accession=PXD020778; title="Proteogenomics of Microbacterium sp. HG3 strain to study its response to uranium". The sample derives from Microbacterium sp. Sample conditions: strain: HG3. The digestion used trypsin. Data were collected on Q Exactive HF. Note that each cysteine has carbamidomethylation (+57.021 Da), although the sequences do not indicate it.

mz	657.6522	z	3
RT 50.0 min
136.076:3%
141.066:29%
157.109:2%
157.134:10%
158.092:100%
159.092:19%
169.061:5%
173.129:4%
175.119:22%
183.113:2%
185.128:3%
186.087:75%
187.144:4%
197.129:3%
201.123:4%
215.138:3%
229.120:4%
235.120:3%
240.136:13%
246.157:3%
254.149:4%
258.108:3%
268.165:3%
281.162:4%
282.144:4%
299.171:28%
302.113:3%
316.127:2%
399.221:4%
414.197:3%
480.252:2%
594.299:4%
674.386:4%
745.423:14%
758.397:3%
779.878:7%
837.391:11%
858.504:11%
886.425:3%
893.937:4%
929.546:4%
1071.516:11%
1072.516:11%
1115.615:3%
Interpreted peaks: y1 +R (175.119), y2 +A (246.157), y4 +SF (480.252), y5 +N (594.299), y9 (1071.516), b2 +NA (186.087), b3 +I (299.171), b4 +D (414.197), y1-H2O (157.109), b2-NH3 (169.061), b3-H2O (281.162), b3-NH3 (282.144), a2 (158.092), AI-CO internal (157.134), AI internal (185.128), ID internal (229.120), DW internal (302.113), immonium W (159.092), y9 isotope (1072.516)
Putative IDs:
#1 NAIDWGSRPWGHNSFAR: very strong, 99%
Modifications: none | Monoisotopic mass: 1969.9296 Da | Precursor mass error: +2.6 ppm | Bond coverage: 8 of 16 | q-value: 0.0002 | Precursor neutral mass: 1969.935 Da | Order not fixed by the main ion series: N1-A2, W5-R8, P9-H12, S14-F15
Likely also present: VTGEALAVVETAR (2+, m/z 658.36): b2 (201.123), y6 (674.386), y7 (745.423), y8 (858.504), y9 (929.546)